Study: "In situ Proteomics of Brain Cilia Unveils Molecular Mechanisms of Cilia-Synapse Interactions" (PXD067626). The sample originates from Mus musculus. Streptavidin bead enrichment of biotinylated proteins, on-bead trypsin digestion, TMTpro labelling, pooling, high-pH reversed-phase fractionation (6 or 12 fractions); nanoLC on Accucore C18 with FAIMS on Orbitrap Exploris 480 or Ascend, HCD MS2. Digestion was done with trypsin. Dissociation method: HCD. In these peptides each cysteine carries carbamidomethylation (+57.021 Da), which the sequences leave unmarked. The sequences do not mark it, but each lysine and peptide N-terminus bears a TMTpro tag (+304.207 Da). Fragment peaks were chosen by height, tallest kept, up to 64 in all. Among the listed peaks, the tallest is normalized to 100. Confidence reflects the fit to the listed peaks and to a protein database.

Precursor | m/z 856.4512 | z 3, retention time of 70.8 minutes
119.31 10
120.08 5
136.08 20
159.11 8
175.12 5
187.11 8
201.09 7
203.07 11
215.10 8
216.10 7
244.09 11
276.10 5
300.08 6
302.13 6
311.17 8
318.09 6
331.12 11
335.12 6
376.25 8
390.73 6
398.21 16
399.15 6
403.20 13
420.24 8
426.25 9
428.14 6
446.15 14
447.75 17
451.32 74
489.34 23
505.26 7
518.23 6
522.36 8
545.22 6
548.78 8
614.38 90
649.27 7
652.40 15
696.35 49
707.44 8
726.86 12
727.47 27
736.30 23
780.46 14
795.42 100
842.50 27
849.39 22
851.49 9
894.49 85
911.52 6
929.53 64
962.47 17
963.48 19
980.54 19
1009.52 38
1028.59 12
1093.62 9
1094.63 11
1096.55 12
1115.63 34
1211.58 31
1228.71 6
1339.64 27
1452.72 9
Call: DFEVVDSDQISVSDLYK
How sure: 99%
Mods: only the fixed ones
Molecular formula: C102[13C]14H181N21[15N]4O39
Intensity explained: 69%
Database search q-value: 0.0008
Protein match: Dedicator of cytokinesis protein 3 (Dock3, Q8CIQ7)
Residues whose order the peaks leave open: F2-E3
Ion assignments: 451.32: y1 | 614.38: y2 | 727.47: y3 | 842.50: y4 | 929.53: y5 | 1028.59: y6 | 1115.63: y7 | 1228.71: y8 | 420.24: b1 | 696.35: b3 | 795.42: b4 | 894.49: b5 | 1009.52: b6 | 1096.55: b7 | 1211.58: b8 | 1339.64: b9 | 1452.72: b10 | 911.52: y5-H2O | 159.11: int. SV-CO | 187.11: int. SV | 203.07: int. DS | 215.10: int. VD | 216.10: int. DQ-CO | 244.09: int. DQ | 300.08: int. DSD-H2O | 302.13: int. VDS | 318.09: int. DSD | 331.12: int. SDQ | 446.15: int. DSDQ | 120.08: Imm-F | 136.08: Imm-Y